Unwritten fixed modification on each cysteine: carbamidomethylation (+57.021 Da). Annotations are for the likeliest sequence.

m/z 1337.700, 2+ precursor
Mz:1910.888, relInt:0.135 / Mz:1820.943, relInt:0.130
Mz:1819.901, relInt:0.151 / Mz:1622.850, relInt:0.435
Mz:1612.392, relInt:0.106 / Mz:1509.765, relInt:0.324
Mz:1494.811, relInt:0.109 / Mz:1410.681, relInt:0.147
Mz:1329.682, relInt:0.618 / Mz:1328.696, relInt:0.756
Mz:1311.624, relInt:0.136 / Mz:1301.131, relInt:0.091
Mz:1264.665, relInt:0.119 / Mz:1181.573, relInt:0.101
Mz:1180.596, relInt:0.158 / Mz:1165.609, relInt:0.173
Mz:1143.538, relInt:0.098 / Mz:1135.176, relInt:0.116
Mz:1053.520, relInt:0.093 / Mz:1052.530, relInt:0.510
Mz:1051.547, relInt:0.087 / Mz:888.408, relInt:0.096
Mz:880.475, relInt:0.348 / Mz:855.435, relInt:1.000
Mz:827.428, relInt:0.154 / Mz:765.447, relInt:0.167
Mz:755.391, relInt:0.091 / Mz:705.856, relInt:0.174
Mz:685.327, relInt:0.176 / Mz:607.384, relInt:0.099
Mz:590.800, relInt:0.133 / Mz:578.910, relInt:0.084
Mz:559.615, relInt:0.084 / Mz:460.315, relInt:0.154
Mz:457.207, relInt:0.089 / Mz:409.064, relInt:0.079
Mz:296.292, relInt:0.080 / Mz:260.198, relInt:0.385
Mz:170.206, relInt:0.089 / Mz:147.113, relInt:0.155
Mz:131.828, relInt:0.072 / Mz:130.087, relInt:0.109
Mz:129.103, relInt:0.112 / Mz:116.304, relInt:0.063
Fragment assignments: y1 147.113, y2 260.198, y4 460.315, y5 607.384, y7 765.447, y8 880.475, y10 1052.530, y11 1165.609, y12 1264.665, y14 1494.811, b6 685.327, b8 855.435, b10 1051.547, b11 1180.596, b12 1311.624, b13 1410.681, b13^2 705.856, b14 1509.765, b14^2 755.391, b15 1622.850, y1-H2O 129.103, y1-NH3 130.087, prec-H2O^2 1328.696
Suggested sequence: EQARAEGIPVEMVVIGDDSAFTVLK
Match confidence: near certain
Modified residues: none
Chemical formula: C117H192N30O39S
Calculated monoisotopic mass: 2673.3684 Da
Share of listed intensity explained: 69%
Backbone bonds with an ion: 14 of 24
Protein match: Triokinase/FMN cyclase (TKFC, Q3LXA3)
Residues: 123-147
Order taken from the database: E1-E6, G7-I8, P9-V10, G16-D17, S19-A20, T22-V23

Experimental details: Species of origin: Homo sapiens. Experimental condition: method: Q Exactive, LC-MS/MS. Digested with trypsin. Fragmentation method: HCD.